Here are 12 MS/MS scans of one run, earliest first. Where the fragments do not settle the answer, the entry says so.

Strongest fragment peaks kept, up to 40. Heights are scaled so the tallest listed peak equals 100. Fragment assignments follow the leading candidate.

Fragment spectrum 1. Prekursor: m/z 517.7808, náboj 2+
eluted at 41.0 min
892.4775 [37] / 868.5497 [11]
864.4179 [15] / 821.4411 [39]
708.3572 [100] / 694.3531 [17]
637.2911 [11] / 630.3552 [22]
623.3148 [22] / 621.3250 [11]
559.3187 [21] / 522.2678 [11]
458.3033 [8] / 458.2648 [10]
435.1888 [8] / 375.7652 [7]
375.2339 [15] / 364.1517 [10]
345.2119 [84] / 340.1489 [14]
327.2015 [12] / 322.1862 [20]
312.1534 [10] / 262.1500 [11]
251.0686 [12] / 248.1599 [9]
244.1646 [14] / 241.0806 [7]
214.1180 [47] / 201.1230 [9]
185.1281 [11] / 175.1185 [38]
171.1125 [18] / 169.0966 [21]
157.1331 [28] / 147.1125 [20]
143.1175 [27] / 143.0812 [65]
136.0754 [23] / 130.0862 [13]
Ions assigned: y1 at 147.1125; y2 at 248.1599; y3 at 345.2119; y5 at 621.3250; y6 at 708.3572; y7 at 821.4411; y8 at 892.4775; b2 at 143.0812; b3 at 214.1180; b4 at 327.2015; y1-NH3 at 130.0862; internal AL-CO at 157.1331; internal AL at 185.1281; internal LS at 201.1230; internal SM(+31.99) at 251.0686; internal LSM(+31.99) at 364.1517; internal ALSM(+31.99) at 435.1888
Peptide call: AAALSM(+31.99)IPTK [0.90]
Mods: dioxidation on M6
Chemical formula: C44H79N11O15S
Theoretical neutral mass: 1033.5478 Da
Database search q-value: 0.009

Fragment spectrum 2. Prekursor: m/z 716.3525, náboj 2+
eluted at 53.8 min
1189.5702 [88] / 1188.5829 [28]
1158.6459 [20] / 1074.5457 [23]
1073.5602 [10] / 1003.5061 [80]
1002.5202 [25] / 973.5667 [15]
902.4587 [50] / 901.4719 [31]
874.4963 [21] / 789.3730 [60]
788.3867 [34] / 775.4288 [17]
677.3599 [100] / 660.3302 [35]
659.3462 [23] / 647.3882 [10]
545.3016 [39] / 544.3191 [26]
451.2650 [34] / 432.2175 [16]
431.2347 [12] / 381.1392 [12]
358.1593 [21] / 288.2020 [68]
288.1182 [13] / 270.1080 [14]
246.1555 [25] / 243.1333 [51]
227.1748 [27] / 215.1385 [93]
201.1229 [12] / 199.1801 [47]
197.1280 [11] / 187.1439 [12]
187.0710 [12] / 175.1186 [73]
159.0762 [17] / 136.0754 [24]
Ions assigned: y1 at 175.1186; y2 at 246.1555; y4 at 432.2175; y5 at 545.3016; y6 at 660.3302; y7 at 789.3730; y8 at 902.4587; y9 at 1003.5061; y10 at 1074.5457; y11 at 1189.5702; b2 at 243.1333; b3 at 358.1593; a2 at 215.1385; internal N(+0.98)A-CO at 159.0762; internal N(+0.98)A at 187.0710; internal N(+0.98)AT-H2O at 270.1080; internal N(+0.98)AT at 288.1182
Peptide call: LEN(+0.98)ATLEDLGQ(+0.98)AR [0.70] or LEN(+0.98)ATIEDLGQ(+0.98)AR [0.25]

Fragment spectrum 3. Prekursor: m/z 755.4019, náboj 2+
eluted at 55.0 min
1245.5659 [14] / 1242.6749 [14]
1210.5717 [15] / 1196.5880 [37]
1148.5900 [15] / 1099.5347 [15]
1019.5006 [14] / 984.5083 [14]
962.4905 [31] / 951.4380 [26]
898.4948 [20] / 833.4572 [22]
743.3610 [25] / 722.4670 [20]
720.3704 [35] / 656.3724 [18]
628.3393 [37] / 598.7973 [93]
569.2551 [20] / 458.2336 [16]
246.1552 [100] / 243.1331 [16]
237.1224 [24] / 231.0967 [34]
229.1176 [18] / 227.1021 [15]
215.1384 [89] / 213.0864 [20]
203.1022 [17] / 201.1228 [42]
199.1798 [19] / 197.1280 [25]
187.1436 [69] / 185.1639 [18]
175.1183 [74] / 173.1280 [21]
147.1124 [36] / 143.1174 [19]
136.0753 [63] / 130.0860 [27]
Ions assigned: y1 at 175.1183; y2 at 246.1552; y4 at 458.2336; y6 at 628.3393; y7 at 743.3610; y9 at 984.5083; y10 at 1099.5347; y11 at 1196.5880; y11(2+) at 598.7973; b2 at 215.1384; b2-H2O at 197.1280; a2 at 187.1436; internal N(+0.98)L-CO at 201.1228; internal PN(+0.98) at 213.0864; internal N(+0.98)L at 229.1176; internal PN(+0.98)LQN(+0.98) at 569.2551
Peptide call: TIVPN(+0.98)LQN(+0.98)VAPDAR [0.98]
Mods: deamidation on N5 and deamidation on N8
Chemical formula: C65H108N18O23
Theoretical neutral mass: 1508.7835 Da
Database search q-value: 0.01

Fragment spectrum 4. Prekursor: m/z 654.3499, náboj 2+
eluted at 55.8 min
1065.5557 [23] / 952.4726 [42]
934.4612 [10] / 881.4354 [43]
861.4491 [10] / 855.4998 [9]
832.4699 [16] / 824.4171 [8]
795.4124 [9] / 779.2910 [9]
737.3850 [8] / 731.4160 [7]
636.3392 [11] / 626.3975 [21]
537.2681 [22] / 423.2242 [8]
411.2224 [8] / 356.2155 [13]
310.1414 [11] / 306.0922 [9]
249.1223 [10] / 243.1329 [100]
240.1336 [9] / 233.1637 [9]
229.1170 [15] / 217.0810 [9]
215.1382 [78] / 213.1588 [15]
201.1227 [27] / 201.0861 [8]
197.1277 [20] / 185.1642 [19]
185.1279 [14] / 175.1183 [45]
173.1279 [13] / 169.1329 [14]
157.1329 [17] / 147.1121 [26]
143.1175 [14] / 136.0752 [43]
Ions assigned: y1 at 147.1121; y2 at 310.1414; y3 at 423.2242; y4 at 537.2681; y5 at 636.3392; y6 at 737.3850; y7 at 824.4171; y8 at 881.4354; y9 at 952.4726; y10 at 1065.5557; b2 at 243.1329; b3 at 356.2155; y9-H2O at 934.4612; a2 at 215.1382; internal LA-CO at 157.1329; internal TV-CO at 173.1279; internal LA at 185.1279; internal TV at 201.1227
Peptide call: LELAGSTVNLM(+31.99)K [0.90]
Mods: dioxidation on M11
Chemical formula: C55H98N14O20S
Theoretical neutral mass: 1306.6803 Da
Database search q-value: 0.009

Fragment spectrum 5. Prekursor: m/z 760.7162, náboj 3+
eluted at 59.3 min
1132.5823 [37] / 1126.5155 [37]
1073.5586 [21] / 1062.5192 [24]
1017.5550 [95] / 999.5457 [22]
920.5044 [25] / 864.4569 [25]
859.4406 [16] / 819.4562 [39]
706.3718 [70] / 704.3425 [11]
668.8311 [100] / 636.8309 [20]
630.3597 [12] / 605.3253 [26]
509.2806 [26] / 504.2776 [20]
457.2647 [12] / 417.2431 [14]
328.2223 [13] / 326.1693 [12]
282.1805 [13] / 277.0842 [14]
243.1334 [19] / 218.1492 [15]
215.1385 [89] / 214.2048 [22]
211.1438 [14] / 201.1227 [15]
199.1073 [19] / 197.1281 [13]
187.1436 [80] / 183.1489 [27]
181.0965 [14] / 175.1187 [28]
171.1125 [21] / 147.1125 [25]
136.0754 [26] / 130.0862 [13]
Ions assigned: y1 at 147.1125; y2 at 218.1492; y4 at 417.2431; y5 at 504.2776; y6 at 605.3253; y7 at 706.3718; y8 at 819.4562; y9 at 920.5044; y10 at 1017.5550; y10(2+) at 509.2806; y11 at 1132.5823; b2 at 215.1385; b3 at 328.2223; b4 at 457.2647; b8 at 859.4406; y1-NH3 at 130.0862; y2-NH3 at 201.1227; y10-H2O at 999.5457; b2-H2O at 197.1281; a2 at 187.1436; internal PT-CO at 171.1125; internal PT-H2O at 181.0965; internal PT at 199.1073; internal LE at 243.1334; internal Q(+0.98)M(+15.99) at 277.0842
Peptide call: TLLETTAQ(+0.98)M(+15.99)AADPTLTTSAQAK [0.90] or TLLETTAQM(+15.99)AADPTLTTSAQAK picked at isotope +1 [0.05]
Mods: deamidation on Q8 and oxidation on M9
Chemical formula: C95H162N24O38S
Theoretical neutral mass: 2279.1203 Da
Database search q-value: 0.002

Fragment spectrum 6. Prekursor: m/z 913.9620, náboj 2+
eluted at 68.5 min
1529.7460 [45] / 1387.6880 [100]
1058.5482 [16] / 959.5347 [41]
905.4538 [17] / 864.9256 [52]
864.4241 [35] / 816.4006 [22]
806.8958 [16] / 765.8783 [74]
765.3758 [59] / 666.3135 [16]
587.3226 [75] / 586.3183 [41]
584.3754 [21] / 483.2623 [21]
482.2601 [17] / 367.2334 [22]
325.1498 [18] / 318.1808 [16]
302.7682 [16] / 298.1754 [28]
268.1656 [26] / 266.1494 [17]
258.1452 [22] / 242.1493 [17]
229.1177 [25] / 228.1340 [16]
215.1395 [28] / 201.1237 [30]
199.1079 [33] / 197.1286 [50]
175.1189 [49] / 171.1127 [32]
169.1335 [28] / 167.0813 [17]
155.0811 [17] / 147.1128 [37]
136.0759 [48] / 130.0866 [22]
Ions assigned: y1 at 147.1128; y14 at 1529.7460; y14(2+) at 765.3758; y16(2+) at 864.4241; b2 at 197.1286; b3 at 298.1754; y1-NH3 at 130.0866; y15-H2O(2+) at 806.8958; a2 at 169.1335; precursor-NH3(2+) at 905.4538; internal GSL at 258.1452; y14(2+) M+1 at 765.8783; y16(2+) M+1 at 864.9256
Peptide call: VPTPTGSLTDLTFQAEK with a sodium ion in place of a proton (+21.982 Da); the site is not settled [0.40] or another sequence or form [0.60]

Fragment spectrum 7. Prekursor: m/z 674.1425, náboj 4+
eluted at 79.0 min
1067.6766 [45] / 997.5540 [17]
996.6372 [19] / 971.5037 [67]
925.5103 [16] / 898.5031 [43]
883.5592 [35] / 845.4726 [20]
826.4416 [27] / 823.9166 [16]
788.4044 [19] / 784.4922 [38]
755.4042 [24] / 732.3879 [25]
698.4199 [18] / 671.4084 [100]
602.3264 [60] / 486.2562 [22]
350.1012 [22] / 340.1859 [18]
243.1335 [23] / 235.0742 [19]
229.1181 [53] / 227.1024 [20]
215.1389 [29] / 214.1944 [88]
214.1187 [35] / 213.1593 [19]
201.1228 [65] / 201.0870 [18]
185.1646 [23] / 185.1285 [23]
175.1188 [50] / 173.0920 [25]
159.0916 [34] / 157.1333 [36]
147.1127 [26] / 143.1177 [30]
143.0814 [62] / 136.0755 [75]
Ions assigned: y1 at 147.1127; y6 at 671.4084; y7 at 784.4922; y8 at 883.5592; y9 at 996.6372; y10 at 1067.6766; b2 at 143.0814; b3 at 214.1187; internal LPE at 340.1859
Peptide call: AAALNM(+15.99)IPTKTGAAQAVALVLPELKGK picked at isotope +1 [0.70] or AAALNMIP(+15.99)TKTGAAQAVALVLPELKGK picked at isotope +1 [0.10] or another sequence or form [0.20]

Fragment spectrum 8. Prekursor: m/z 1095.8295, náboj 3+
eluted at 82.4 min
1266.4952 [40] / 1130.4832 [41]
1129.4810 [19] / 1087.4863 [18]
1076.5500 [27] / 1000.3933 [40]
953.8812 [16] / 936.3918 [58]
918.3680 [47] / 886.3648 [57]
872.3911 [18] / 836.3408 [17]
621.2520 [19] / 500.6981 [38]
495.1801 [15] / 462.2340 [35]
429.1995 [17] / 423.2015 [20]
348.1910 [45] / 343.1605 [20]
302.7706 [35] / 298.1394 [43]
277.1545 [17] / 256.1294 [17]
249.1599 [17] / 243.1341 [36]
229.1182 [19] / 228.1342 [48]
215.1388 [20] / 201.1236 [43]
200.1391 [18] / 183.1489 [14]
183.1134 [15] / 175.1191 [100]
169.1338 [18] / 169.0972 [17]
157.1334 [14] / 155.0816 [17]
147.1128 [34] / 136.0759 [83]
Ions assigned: y1 at 175.1191; y3 at 423.2015; y8 at 1000.3933; y8(2+) at 500.6981; y16(2+) at 918.3680; y17(2+) at 953.8812; b2 at 277.1545; b3 at 348.1910; b10 at 1076.5500; y8-CH4SO at 936.3918; y16-CH4SO(2+) at 886.3648; a2 at 249.1599; internal GVA at 228.1342; internal PGT at 256.1294; internal PEA at 298.1394; internal PGTS at 343.1605; internal YAIN at 462.2340; internal PGTSYD at 621.2520; Y immonium at 136.0759
Peptide call: LYAINPEAGFFGVAPGTSYDTNPM(+31.99)AMDTM(+15.99)R [0.20] or LYAINPEAGFFGVAPGTSYDTNPMAM(+31.99)DTM(+15.99)R [0.15] or another sequence or form [0.65]

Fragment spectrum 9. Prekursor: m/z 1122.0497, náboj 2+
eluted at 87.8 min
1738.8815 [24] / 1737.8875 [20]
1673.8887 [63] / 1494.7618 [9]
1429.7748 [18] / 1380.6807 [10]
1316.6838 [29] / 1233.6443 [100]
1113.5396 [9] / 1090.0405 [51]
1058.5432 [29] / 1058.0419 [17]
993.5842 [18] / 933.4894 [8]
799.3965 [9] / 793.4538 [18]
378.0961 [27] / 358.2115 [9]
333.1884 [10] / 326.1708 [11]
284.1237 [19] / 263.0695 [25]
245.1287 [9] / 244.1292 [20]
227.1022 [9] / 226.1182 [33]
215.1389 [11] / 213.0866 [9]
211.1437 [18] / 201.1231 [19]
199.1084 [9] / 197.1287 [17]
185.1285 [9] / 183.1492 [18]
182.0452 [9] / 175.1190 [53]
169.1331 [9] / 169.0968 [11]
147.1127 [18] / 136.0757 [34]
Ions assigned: no ion series assigned
Peptide call: no confident match

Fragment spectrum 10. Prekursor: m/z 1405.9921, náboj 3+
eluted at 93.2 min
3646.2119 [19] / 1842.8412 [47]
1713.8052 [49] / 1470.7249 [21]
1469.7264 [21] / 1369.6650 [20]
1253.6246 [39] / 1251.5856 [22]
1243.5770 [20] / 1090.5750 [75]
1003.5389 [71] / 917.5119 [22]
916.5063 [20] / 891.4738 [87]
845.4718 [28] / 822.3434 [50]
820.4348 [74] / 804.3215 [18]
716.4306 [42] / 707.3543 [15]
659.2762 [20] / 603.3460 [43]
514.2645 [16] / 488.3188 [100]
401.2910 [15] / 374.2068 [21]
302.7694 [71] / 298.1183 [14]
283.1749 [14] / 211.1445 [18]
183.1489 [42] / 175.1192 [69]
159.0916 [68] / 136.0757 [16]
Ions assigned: y1 at 175.1192; y3 at 401.2910; y4 at 488.3188; y5 at 603.3460; y6 at 716.4306; y7 at 845.4718; y8 at 916.5063; y9 at 1003.5389; y10 at 1090.5750; y11 at 1253.6246; y13 at 1469.7264; y17 at 1842.8412; y24(2+) at 1251.5856; b6 at 659.2762; b7 at 822.3434; b15 at 1713.8052; b7-H2O at 804.3215; internal PL-CO at 183.1489; internal PL at 211.1445; internal PGK at 283.1749; internal PLY at 374.2068; Y immonium at 136.0757; W immonium at 159.0916; y8 M+1 at 917.5119; y13 M+1 at 1470.7249
Peptide call: TGWQADYPGKYN(+0.98)FIAPLYGTGAGSNDTDYSSAELDSLLR picked at isotope +1 [0.90]
Mods: deamidation on N12
Chemical formula: C188H272N46O65
Theoretical neutral mass: 4213.9393 Da

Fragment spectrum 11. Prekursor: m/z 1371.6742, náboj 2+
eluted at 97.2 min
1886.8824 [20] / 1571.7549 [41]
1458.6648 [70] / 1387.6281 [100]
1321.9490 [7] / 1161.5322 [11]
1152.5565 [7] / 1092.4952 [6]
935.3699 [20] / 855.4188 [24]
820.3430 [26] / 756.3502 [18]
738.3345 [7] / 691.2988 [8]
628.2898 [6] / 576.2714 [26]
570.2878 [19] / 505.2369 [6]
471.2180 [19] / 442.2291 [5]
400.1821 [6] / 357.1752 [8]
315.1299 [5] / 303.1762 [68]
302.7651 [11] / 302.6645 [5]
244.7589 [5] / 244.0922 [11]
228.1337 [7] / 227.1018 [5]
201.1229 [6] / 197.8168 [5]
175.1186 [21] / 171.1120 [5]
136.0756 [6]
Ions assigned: y1 at 175.1186; y2 at 303.1762; y4 at 505.2369; y5 at 576.2714; y6 at 691.2988; y7 at 820.3430; y8 at 935.3699; y10 at 1161.5322; y12 at 1387.6281; y13 at 1458.6648; y14 at 1571.7549; y17 at 1886.8824; b4 at 400.1821; b5 at 471.2180; b6 at 570.2878; b8 at 756.3502; b9 at 855.4188; b8-H2O at 738.3345; b12-H2O at 1152.5565; internal AV at 171.1120; internal VT at 201.1229; internal PE at 227.1018; internal VQ at 228.1337; internal QD at 244.0922; internal QDA at 315.1299; internal AVDA at 357.1752
Peptide call: GVQDAVDAVTDVIAPELIDEDASDQR picked at isotope +1 [0.90]
Mods: none
Chemical formula: C114H185N31O47
Theoretical neutral mass: 2740.3039 Da
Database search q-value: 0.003

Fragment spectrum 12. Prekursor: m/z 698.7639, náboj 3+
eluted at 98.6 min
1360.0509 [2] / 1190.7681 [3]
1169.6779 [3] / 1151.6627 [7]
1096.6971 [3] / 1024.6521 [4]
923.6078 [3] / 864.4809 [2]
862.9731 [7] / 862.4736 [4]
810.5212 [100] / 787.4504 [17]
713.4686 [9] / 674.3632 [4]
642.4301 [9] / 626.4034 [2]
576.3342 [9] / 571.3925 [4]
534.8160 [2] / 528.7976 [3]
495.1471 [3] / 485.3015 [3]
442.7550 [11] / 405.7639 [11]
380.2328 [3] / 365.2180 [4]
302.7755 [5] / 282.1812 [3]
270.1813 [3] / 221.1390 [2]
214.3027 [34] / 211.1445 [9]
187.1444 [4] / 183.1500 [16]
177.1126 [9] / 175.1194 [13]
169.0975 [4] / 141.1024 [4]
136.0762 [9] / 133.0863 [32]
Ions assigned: y1 at 175.1194; y5 at 571.3925; y6 at 642.4301; y7 at 713.4686; y8 at 810.5212; y8(2+) at 405.7639; y9 at 923.6078; y10 at 1024.6521; b6 at 674.3632; b7 at 787.4504; b8(2+) at 442.7550; b10(2+) at 534.8160; b11 at 1169.6779; y12-H2O at 1190.7681; b11-H2O at 1151.6627; b11-H2O(2+) at 576.3342; internal PA-CO at 141.1024; internal PA at 169.0975; internal LP-CO at 183.1500; internal LP at 211.1445; internal PIA at 282.1812
Peptide call: LGRSLM(+15.99)LPIATLPAAGLLLR picked at isotope +2 [0.99]
Mods: oxidation on M6
Chemical formula: C95H170N26O24S
Theoretical neutral mass: 2091.2602 Da

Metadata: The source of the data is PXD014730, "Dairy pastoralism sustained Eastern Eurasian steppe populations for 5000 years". Sample details: organism: Homo sapiens (ancient); material: dental calculus; extract: demineralized, SP3 protein extraction. Cleaved with trypsin. These spectra were measured on Q Exactive.